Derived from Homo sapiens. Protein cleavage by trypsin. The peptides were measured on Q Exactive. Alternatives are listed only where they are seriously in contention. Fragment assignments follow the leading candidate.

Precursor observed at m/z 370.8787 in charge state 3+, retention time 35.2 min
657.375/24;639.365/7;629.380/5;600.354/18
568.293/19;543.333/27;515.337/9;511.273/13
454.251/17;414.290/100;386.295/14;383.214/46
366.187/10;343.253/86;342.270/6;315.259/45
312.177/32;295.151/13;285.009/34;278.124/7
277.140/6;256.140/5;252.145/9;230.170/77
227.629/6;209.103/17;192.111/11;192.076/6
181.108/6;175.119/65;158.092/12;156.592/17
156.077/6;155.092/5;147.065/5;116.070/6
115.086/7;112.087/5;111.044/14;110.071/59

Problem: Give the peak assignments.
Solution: 110.071 (imm(H)); 112.087 (imm(R-NH3)); 156.592 (y2++); 158.092 (y1-NH3); 175.119 (y1); 181.108 (internal-AH-CO); 192.111 (y3++); 209.103 (internal-AH); 227.629 (y4++); 230.170 (intact tag); 256.140 (y5++); 295.151 (y2-NH3); 312.177 (y2); 315.259 (a1); 343.253 (b1); 366.187 (y3-NH3); 383.214 (y3); 386.295 (a2); 414.290 (b2); 454.251 (y4); 511.273 (y5); 515.337 (a3); 543.333 (b3); 568.293 (y6); 600.354 (b4); 629.380 (a5); 639.365 (b5-H2O); 657.375 (b5)

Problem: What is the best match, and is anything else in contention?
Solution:
- (+229.16)-IAEGGAAHR (99%)

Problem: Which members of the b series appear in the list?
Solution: b1, b2, b3, b4 and b5.